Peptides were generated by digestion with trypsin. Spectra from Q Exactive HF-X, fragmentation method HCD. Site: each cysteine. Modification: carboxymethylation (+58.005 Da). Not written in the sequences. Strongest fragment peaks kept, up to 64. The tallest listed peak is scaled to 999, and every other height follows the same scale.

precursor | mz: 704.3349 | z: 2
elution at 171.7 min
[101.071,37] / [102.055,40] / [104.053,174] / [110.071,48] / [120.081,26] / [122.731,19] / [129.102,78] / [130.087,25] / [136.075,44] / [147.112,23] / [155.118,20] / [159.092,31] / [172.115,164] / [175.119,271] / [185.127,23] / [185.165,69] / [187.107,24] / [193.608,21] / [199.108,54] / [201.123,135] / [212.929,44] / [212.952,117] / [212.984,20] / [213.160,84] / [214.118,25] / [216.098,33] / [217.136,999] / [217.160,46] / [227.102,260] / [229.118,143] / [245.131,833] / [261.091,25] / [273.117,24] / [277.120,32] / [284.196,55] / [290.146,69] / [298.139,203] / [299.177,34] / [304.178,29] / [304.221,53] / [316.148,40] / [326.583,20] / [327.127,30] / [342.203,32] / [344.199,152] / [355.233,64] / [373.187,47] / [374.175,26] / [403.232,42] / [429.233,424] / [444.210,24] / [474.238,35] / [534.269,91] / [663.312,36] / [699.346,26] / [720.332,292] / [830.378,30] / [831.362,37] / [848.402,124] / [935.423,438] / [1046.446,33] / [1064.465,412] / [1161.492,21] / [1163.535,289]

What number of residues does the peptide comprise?
Residue count: 12.

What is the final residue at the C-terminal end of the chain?
Arginine, R.

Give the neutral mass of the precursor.
A neutral mass of 1406.655 Da follows from (m/z − 1.00728) × 2.

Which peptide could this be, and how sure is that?
MLVESQGEMIDR (secure)

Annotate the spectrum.
a2 at 217.136; b2 at 245.131; y8 at 935.423; internal LVES at 429.233; y9 at 1064.465; y6 at 720.332; y10 at 1163.535; y1 at 175.119; internal VES-H2O at 298.139; imm. M at 104.053; b3 at 344.199; internal VE at 229.118; internal VE-CO at 201.123; y4 at 534.269; internal LV at 213.160; y2 at 290.146; internal LV-CO at 185.165; y3 at 403.232; internal VES at 316.148; imm. E at 102.055; imm. Q at 101.071; y7-NH3 at 831.362; y5 at 663.312; y9-H2O at 1046.446; internal SQ at 216.098; internal LVE at 342.203; y7-H2O at 830.378; internal EMI at 374.175; internal EM at 261.091; internal VESQ at 444.210; y2-NH3 at 273.117